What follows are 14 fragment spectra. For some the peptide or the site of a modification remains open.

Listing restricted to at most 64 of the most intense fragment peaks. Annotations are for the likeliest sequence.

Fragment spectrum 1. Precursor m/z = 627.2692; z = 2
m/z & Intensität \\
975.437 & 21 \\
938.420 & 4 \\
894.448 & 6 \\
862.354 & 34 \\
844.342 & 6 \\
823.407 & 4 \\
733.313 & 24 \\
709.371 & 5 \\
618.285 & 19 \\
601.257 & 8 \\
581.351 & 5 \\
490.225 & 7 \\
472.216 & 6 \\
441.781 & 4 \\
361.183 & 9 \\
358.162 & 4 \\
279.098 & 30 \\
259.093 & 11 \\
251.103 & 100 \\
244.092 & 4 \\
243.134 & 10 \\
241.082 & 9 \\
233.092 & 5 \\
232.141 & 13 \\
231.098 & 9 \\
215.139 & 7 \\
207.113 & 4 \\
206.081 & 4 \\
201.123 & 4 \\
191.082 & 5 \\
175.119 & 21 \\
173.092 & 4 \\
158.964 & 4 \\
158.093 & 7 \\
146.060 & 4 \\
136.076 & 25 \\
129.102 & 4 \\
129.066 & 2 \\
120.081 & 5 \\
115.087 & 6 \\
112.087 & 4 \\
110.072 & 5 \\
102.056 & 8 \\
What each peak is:
| m/z | ion |
|---|---|
| 175.119 | y1 |
| 232.141 | y2 |
| 361.183 | y3 |
| 490.225 | y4 |
| 618.285 | y5 |
| 733.313 | y6 |
| 862.354 | y7 |
| 975.437 | y8 |
| 279.098 | b2 |
| 158.093 | y1-NH3 |
| 472.216 | y4-H2O |
| 601.257 | y5-NH3 |
| 844.342 | y7-H2O |
| 251.103 | a2 |
| 215.139 | LE-CO internal |
| 231.098 | Q(+0.98)E-CO internal |
| 241.082 | Q(+0.98)E-H2O internal |
| 243.134 | LE internal |
| 244.092 | DQ internal |
| 259.093 | Q(+0.98)E internal |
| 358.162 | LED internal |
| 102.056 | E immonium |
| 112.087 | R-NH3 immonium |
| 136.076 | Y immonium |
Interpretation: DYLEDQQ(+0.98)EGR 0.95

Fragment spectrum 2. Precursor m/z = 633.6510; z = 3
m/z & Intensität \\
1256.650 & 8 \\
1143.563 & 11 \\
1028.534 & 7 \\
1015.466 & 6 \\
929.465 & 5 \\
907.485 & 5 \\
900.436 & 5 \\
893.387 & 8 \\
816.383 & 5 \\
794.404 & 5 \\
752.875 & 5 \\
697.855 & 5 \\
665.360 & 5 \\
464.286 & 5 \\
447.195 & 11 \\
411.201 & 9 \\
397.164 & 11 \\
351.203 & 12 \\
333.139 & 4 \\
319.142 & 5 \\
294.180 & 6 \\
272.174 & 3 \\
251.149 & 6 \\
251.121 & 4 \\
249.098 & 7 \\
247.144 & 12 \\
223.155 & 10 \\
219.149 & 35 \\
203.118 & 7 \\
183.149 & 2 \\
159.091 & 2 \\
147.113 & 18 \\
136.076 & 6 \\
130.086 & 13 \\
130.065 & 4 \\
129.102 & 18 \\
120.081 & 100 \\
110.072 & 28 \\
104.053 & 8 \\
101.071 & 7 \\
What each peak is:
| m/z | ion |
|---|---|
| 147.113 | y1 |
| 294.180 | y2 |
| 351.203 | y3 |
| 464.286 | y4 |
| 665.360 | y6 |
| 794.404 | y7 |
| 907.485 | y8 |
| 1143.563 | y10 |
| 1256.650 | y11 |
| 900.436 | y15²⁺ |
| 247.144 | b2 |
| 893.387 | b7 |
| 447.195 | b7²⁺ |
| 129.102 | y1-H2O |
| 130.086 | y1-NH3 |
| 752.875 | y13-NH3²⁺ |
| 219.149 | a2 |
| 223.155 | HI-CO internal |
| 251.149 | HI internal |
| 397.164 | MQH internal |
| 101.071 | Q immonium |
| 104.053 | M immonium |
| 110.072 | H immonium |
| 120.081 | F immonium |
Interpretation: VFMQHIDVLENSLGFK with a sodium ion in place of a proton (+21.982 Da); the site is not settled 0.90

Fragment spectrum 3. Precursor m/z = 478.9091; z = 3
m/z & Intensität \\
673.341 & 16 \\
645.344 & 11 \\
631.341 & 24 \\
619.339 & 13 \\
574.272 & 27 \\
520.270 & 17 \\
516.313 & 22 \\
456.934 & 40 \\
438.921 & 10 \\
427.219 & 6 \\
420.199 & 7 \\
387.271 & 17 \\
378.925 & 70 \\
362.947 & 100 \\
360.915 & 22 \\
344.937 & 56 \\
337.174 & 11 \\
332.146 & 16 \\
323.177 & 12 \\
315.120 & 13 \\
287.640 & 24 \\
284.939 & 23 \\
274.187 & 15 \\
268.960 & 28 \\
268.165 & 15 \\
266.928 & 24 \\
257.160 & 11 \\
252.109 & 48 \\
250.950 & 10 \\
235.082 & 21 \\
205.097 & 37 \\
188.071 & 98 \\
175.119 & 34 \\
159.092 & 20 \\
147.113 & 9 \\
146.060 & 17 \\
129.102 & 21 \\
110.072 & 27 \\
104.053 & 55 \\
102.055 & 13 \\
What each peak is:
| m/z | ion |
|---|---|
| 175.119 | y1 |
| 274.187 | y2 |
| 387.271 | y3 |
| 516.313 | y4 |
| 631.341 | y5 |
| 332.146 | b2 |
| 574.272 | b4 |
| 287.640 | b4²⁺ |
| 673.341 | b5 |
| 337.174 | b5²⁺ |
| 257.160 | y2-NH3 |
| 427.219 | b3-H2O |
| 645.344 | a5 |
| 102.055 | E immonium |
| 104.053 | M immonium |
| 110.072 | H immonium |
Interpretation: HH(+57.02)LEVMDELVR 0.40; H(+57.02)HLEVMDELVR 0.30; something unlisted 0.30
Too few site-determining ions to place the modification firmly.

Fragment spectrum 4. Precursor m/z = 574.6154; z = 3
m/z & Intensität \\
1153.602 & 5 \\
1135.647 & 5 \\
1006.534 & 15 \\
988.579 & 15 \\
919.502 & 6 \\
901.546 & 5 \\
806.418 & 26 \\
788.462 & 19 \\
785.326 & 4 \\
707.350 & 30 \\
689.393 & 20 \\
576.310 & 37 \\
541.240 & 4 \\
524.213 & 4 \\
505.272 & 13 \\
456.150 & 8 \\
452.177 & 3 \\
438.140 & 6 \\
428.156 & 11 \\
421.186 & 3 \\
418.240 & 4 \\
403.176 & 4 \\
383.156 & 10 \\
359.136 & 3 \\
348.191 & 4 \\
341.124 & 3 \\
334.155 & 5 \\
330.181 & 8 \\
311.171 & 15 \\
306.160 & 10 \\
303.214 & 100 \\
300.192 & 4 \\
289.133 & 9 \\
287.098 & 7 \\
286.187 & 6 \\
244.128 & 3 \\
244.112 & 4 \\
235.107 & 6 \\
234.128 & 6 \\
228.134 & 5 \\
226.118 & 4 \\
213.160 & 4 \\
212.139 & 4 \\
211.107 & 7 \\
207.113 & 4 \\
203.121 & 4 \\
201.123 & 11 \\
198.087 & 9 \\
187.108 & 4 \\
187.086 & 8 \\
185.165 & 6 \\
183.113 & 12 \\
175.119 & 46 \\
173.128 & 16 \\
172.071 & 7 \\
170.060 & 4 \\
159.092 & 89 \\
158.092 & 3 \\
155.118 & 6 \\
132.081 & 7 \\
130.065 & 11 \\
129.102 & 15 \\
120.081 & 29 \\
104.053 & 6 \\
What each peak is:
| m/z | ion |
|---|---|
| 175.119 | y1 |
| 303.214 | y2 |
| 418.240 | y3 |
| 505.272 | y4 |
| 576.310 | y5 |
| 707.350 | y6 |
| 806.418 | y7 |
| 919.502 | y8 |
| 1006.534 | y9 |
| 1153.602 | y10 |
| 211.107 | b2 |
| 383.156 | b4 |
| 158.092 | y1-NH3 |
| 286.187 | y2-NH3 |
| 785.326 | b7-H2O |
| 183.113 | a2 |
| 173.128 | SI-CO internal |
| 185.165 | IV-CO internal |
| 201.123 | SI internal |
| 207.113 | FS-CO internal |
| 213.160 | IV internal |
| 235.107 | FS internal |
| 244.128 | DK internal |
| 300.192 | SIV internal |
| 306.160 | WF-CO internal |
| 330.181 | FSI-H2O internal |
| 334.155 | WF internal |
| 348.191 | FSI internal |
| 359.136 | GDW internal |
| 403.176 | WFS-H2O internal |
| 421.186 | WFS internal |
| 456.150 | N(-17.03)GDW internal |
| 104.053 | M immonium |
| 120.081 | F immonium |
| 159.092 | W immonium |
Interpretation: LN(-17.03)GDWFSIVMASDKR 0.50; something unlisted 0.50

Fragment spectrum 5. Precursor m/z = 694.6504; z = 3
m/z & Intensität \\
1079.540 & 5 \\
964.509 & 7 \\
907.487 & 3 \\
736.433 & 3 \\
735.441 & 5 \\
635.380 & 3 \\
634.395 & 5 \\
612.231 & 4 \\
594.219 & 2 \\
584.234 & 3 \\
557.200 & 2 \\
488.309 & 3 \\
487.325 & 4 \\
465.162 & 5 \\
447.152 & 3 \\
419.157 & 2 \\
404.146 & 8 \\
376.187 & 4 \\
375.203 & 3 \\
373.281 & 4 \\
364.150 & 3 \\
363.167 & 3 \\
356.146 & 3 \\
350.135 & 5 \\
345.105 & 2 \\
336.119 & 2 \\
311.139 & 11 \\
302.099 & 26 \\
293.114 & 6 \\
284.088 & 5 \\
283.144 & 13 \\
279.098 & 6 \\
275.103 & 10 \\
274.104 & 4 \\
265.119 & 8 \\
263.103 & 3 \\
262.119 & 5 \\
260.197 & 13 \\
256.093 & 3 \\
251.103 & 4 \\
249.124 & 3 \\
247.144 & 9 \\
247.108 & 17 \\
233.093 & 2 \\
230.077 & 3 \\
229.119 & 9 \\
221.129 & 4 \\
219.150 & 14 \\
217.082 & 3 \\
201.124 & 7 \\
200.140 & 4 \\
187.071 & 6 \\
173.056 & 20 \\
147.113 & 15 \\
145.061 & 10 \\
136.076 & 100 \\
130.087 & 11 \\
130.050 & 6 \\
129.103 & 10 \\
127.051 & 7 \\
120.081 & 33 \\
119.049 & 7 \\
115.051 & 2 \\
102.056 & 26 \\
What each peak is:
| m/z | ion |
|---|---|
| 147.113 | y1 |
| 260.197 | y2 |
| 373.281 | y3 |
| 487.325 | y4 |
| 634.395 | y5 |
| 735.441 | y6 |
| 907.487 | y8 |
| 964.509 | y9 |
| 1079.540 | y10 |
| 173.056 | b2 |
| 302.099 | b3 |
| 465.162 | b4 |
| 612.231 | b5 |
| 129.103 | y1-H2O |
| 130.087 | y1-NH3 |
| 284.088 | b3-H2O |
| 447.152 | b4-H2O |
| 594.219 | b5-H2O |
| 145.061 | a2 |
| 274.104 | a3 |
| 584.234 | a5 |
| 115.051 | GG internal |
| 187.071 | GE internal |
| 201.124 | VE-CO internal |
| 217.082 | N(+0.98)T internal |
| 219.150 | FV-CO internal |
| 221.129 | TF-CO internal |
| 229.119 | VE internal |
| 230.077 | DGG internal |
| 247.144 | FV internal |
| 249.124 | TF internal |
| 251.103 | YD-CO internal |
| 262.119 | FN internal |
| 265.119 | EY-CO internal |
| 275.103 | EY-H2O internal |
| 279.098 | YD internal |
| 283.144 | YF-CO internal |
| 293.114 | EY internal |
| 311.139 | YF internal |
| 336.119 | YDG internal |
| 345.105 | DGGN(+0.98) internal |
| 350.135 | GEY internal |
| 363.167 | TFN internal |
| 364.150 | N(+0.98)TF internal |
| 375.203 | FNI internal |
| 376.187 | FVE internal |
| 102.056 | E immonium |
| 120.081 | F immonium |
| 136.076 | Y immonium |
Interpretation: DGEYFVEYDGGN(+0.98)TFNILK 0.95

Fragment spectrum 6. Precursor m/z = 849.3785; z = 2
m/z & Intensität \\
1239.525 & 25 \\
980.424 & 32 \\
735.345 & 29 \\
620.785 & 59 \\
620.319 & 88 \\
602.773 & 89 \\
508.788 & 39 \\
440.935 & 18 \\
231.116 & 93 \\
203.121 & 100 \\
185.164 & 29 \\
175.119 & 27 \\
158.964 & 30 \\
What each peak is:
| m/z | ion |
|---|---|
| 175.119 | y1 |
| 620.319 | y5 |
| 735.345 | y6 |
| 980.424 | y8 |
| 1239.525 | y10 |
| 231.116 | b2 |
| 203.121 | a2 |
Interpretation: MVVEC(+57.02)VMNN(+0.98)AIC(+57.02)TR 0.90

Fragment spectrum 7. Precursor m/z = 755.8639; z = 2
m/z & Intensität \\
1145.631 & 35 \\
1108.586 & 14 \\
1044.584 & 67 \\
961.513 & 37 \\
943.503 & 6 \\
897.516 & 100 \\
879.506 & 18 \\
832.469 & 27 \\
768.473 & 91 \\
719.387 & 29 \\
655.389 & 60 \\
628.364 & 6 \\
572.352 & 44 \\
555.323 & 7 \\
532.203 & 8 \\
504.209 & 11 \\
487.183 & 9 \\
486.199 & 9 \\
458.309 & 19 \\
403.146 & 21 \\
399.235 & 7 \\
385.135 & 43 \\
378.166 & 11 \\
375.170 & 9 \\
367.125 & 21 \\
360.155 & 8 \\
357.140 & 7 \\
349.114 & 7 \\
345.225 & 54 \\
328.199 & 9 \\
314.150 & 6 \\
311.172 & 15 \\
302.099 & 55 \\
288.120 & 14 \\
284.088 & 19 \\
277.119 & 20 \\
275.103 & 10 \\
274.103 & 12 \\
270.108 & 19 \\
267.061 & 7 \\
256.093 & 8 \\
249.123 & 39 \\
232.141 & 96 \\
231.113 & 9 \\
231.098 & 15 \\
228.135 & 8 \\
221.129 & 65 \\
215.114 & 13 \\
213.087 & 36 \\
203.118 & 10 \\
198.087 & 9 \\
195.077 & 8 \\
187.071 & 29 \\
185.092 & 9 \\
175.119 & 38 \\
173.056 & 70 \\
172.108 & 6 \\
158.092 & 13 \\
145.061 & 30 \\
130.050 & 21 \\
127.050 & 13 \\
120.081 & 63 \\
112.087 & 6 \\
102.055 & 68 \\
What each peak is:
| m/z | ion |
|---|---|
| 175.119 | y1 |
| 232.141 | y2 |
| 345.225 | y3 |
| 458.309 | y4 |
| 572.352 | y5 |
| 719.387 | y6 |
| 832.469 | y7 |
| 961.513 | y8 |
| 1108.586 | y9 |
| 173.056 | b2 |
| 302.099 | b3 |
| 403.146 | b4 |
| 158.092 | y1-NH3 |
| 215.114 | y2-NH3 |
| 328.199 | y3-NH3 |
| 555.323 | y5-NH3 |
| 655.389 | y6-CH4SO |
| 768.473 | y7-CH4SO |
| 897.516 | y8-CH4SO |
| 1044.584 | y9-CH4SO |
| 1145.631 | y10-CH4SO |
| 284.088 | b3-H2O |
| 385.135 | b4-H2O |
| 532.203 | b5-H2O |
| 145.061 | a2 |
| 274.103 | a3 |
| 187.071 | GE internal |
| 213.087 | ET-H2O internal |
| 221.129 | TF-CO internal |
| 228.135 | NL internal |
| 231.098 | ET internal |
| 231.113 | TF-H2O internal |
| 249.123 | TF internal |
| 270.108 | GET-H2O internal |
| 277.119 | FQ(+0.98) internal |
| 288.120 | GET internal |
| 360.155 | ETF-H2O internal |
| 375.170 | LM(+15.99)N internal |
| 378.166 | ETF internal |
| 504.209 | Q(+0.98)LM(+15.99)N internal |
| 102.055 | E immonium |
| 112.087 | R-NH3 immonium |
| 120.081 | F immonium |
Interpretation: DGETFQ(+0.98)LM(+15.99)NLLGR 0.99

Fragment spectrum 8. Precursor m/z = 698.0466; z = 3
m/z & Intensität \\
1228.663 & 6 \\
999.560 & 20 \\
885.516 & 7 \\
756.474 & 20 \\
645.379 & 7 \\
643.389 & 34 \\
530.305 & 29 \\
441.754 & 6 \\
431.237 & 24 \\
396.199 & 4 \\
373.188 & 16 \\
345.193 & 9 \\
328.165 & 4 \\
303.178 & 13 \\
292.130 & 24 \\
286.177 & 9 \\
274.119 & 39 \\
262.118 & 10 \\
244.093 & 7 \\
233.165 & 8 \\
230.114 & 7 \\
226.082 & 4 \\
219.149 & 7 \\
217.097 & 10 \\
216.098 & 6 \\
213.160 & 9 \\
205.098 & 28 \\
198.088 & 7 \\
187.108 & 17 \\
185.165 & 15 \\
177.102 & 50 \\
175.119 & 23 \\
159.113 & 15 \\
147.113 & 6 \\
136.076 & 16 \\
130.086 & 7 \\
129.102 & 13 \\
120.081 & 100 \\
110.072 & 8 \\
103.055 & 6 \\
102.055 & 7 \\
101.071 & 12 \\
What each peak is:
| m/z | ion |
|---|---|
| 175.119 | y1 |
| 303.178 | y2 |
| 431.237 | y3 |
| 530.305 | y4 |
| 643.389 | y5 |
| 756.474 | y6 |
| 885.516 | y7 |
| 999.560 | y8 |
| 1228.663 | y10 |
| 205.098 | b2 |
| 292.130 | b3 |
| 274.119 | b3-H2O |
| 373.188 | b4-H2O |
| 177.102 | a2 |
| 159.113 | SV-CO internal |
| 185.165 | VL-CO internal |
| 187.108 | SV internal |
| 198.088 | NT-H2O internal |
| 213.160 | VL internal |
| 216.098 | NT internal |
| 230.114 | TQ internal |
| 244.093 | NQ(+0.98) internal |
| 262.118 | FN internal |
| 286.177 | SVV internal |
| 101.071 | Q immonium |
| 120.081 | F immonium |
Interpretation: GFSVVLFNTQNQ(+0.98)LLVQQR 0.95

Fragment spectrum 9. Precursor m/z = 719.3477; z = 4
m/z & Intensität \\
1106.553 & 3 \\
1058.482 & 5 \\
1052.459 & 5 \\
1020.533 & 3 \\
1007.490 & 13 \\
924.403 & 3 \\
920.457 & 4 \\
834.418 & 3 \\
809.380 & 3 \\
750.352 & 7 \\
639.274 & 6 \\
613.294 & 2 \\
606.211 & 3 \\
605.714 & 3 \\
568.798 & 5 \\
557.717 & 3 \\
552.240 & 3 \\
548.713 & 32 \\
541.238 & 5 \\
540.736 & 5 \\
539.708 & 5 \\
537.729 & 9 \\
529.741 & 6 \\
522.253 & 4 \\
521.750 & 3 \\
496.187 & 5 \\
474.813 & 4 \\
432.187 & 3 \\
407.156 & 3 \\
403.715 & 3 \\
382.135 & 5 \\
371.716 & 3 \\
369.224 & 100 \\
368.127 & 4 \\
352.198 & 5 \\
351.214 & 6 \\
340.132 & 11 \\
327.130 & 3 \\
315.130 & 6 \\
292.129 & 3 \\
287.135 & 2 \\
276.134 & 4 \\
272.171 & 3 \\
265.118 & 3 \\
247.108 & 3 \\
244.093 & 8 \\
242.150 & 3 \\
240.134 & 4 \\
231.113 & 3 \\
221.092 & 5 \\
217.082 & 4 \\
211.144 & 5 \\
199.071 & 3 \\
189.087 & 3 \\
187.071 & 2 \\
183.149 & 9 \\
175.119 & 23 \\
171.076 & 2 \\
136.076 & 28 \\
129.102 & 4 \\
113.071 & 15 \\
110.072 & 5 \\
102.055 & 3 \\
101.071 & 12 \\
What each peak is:
| m/z | ion |
|---|---|
| 175.119 | y1 |
| 272.171 | y2 |
| 369.224 | y3 |
| 613.294 | y5 |
| 750.352 | y6 |
| 920.457 | y8 |
| 1007.490 | y9 |
| 1106.553 | y10 |
| 368.127 | b2 |
| 496.187 | b3 |
| 834.418 | b6 |
| 351.214 | y3-H2O |
| 352.198 | y3-NH3 |
| 432.187 | b3-CH4SO |
| 340.132 | a2 |
| 183.149 | PI-CO internal |
| 187.071 | AD internal |
| 189.087 | SE-CO internal |
| 199.071 | SE-H2O internal |
| 211.144 | PI internal |
| 217.082 | SE internal |
| 221.092 | YG internal |
| 242.150 | IQ internal |
| 244.093 | GAD internal |
| 292.129 | YQ internal |
| 315.130 | GADA internal |
| 382.135 | HED internal |
| 407.156 | YGAD internal |
| 101.071 | Q immonium |
| 102.055 | E immonium |
| 110.072 | H immonium |
| 136.076 | Y immonium |
Interpretation: (+57.02)-M(+15.99)YQKPIIQSEYGADAVSGLHEDPPR 0.40; something unlisted 0.60

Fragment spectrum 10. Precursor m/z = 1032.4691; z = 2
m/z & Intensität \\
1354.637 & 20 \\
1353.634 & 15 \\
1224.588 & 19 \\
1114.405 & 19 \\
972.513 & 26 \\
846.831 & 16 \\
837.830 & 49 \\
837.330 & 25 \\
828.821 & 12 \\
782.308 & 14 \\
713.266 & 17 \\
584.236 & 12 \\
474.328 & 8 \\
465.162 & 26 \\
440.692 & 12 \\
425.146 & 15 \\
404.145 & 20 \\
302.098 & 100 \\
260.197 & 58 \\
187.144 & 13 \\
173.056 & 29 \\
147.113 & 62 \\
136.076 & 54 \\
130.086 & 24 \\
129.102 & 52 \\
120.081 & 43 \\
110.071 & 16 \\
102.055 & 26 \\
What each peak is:
| m/z | ion |
|---|---|
| 147.113 | y1 |
| 260.197 | y2 |
| 474.328 | y4 |
| 1224.588 | y11 |
| 1353.634 | y12 |
| 173.056 | b2 |
| 302.098 | b3 |
| 465.162 | b4 |
| 1114.405 | b9 |
| 129.102 | y1-H2O |
| 130.086 | y1-NH3 |
| 713.266 | b13-H2O²⁺ |
| 837.330 | b15-H2O²⁺ |
| 102.055 | E immonium |
| 110.071 | H immonium |
| 120.081 | F immonium |
| 136.076 | Y immonium |
| 837.830 | b15-H2O²⁺ M+1 |
| 1354.637 | y12 M+1 |
Interpretation: DGEYFVEHDGGNTFTILK and a sodium ion in place of a proton (+21.982 Da), position not fixed by the fragments 0.90

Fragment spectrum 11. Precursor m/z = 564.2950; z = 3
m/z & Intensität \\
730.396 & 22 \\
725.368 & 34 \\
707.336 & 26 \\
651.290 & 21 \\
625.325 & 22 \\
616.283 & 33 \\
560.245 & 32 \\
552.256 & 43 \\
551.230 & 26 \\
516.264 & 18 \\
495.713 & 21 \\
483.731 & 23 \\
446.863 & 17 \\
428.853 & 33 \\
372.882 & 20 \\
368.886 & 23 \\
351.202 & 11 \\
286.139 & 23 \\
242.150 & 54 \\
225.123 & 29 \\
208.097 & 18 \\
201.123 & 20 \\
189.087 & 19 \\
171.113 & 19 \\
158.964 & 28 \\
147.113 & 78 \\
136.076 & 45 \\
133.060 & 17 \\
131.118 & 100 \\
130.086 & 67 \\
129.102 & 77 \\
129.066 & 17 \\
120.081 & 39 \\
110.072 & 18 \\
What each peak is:
| m/z | ion |
|---|---|
| 147.113 | y1 |
| 483.731 | y8²⁺ |
| 625.325 | y11²⁺ |
| 725.368 | y13²⁺ |
| 242.150 | b2 |
| 129.102 | y1-H2O |
| 130.086 | y1-NH3 |
| 225.123 | b2-NH3 |
Interpretation: LQAELGIPQDQISIK plus a calcium ion in place of two protons (+37.947 Da), site not determined 0.40; something unlisted 0.60

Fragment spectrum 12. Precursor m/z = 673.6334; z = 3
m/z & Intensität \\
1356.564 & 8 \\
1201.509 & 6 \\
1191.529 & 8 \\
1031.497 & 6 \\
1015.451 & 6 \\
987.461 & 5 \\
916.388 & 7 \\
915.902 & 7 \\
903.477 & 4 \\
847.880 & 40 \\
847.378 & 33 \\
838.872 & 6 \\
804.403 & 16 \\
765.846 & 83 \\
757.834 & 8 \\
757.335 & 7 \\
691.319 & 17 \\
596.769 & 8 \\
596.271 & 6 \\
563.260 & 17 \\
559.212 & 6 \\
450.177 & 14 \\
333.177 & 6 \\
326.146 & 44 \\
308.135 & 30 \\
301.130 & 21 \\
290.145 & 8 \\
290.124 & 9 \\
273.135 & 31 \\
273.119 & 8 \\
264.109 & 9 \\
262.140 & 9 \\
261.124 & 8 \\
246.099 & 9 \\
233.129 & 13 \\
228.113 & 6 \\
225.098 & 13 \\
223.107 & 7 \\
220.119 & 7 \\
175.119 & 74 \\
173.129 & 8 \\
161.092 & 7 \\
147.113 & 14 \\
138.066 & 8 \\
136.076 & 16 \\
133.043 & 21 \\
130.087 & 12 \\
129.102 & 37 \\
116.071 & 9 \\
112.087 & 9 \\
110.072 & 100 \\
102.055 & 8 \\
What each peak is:
| m/z | ion |
|---|---|
| 175.119 | y1 |
| 290.145 | y2 |
| 450.177 | y3 |
| 563.260 | y4 |
| 691.319 | y5 |
| 804.403 | y6 |
| 903.477 | y7 |
| 765.846 | y12²⁺ |
| 847.378 | y13²⁺ |
| 915.902 | y14²⁺ |
| 326.146 | b3 |
| 273.119 | y2-NH3 |
| 757.335 | y12-NH3²⁺ |
| 838.872 | y13-NH3²⁺ |
| 308.135 | b3-H2O |
| 161.092 | a2 |
| 225.098 | SH internal |
| 233.129 | YP-CO internal |
| 261.124 | YP internal |
| 273.135 | HY-CO internal |
| 301.130 | HY internal |
| 102.055 | E immonium |
| 110.072 | H immonium |
| 112.087 | R-NH3 immonium |
| 133.043 | C(cam) immonium |
| 136.076 | Y immonium |
| 757.834 | y12-NH3²⁺ M+1 |
| 847.880 | y13²⁺ M+1 |
Interpretation: TSHYPYSEEVLQLC(+57.02)DR plus a sodium ion in place of a proton (+21.982 Da), site not determined 0.90

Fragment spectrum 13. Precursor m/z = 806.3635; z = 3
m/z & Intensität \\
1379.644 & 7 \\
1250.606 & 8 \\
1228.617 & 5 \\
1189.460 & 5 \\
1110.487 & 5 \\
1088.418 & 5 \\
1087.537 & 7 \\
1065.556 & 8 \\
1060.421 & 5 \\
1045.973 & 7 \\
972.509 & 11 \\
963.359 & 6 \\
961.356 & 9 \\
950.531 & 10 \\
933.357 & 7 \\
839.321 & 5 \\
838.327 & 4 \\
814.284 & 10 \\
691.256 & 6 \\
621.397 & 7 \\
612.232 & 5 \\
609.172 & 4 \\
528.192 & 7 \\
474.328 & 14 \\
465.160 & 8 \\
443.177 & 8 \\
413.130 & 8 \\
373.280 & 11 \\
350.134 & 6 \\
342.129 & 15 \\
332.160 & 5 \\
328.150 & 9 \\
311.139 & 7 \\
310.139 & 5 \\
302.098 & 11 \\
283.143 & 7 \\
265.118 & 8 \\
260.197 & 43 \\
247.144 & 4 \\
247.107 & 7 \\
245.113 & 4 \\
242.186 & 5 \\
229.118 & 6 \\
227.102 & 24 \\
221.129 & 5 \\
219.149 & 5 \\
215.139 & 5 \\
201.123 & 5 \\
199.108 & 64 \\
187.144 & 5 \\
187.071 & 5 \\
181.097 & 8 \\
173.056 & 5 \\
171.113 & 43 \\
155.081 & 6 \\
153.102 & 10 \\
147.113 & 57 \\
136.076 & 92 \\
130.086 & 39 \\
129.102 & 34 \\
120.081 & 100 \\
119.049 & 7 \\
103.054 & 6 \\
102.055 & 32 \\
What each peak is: none
Interpretation: none found

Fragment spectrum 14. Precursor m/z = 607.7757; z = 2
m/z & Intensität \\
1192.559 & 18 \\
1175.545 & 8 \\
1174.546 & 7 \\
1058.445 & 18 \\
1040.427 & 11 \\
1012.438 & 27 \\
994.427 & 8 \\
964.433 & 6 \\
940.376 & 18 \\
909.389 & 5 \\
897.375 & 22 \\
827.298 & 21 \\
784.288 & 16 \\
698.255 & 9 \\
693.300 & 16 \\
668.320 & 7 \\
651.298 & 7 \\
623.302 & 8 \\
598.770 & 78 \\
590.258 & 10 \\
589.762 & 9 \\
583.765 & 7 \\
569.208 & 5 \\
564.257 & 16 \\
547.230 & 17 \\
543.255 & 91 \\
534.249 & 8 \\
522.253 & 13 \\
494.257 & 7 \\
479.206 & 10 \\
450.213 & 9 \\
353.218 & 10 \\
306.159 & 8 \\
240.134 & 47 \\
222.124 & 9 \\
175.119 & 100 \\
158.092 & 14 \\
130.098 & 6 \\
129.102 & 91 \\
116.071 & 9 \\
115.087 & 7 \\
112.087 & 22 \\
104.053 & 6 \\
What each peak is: none
Interpretation: unassigned

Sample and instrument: The sample was taken from Rattus norvegicus. Digest: trypsin.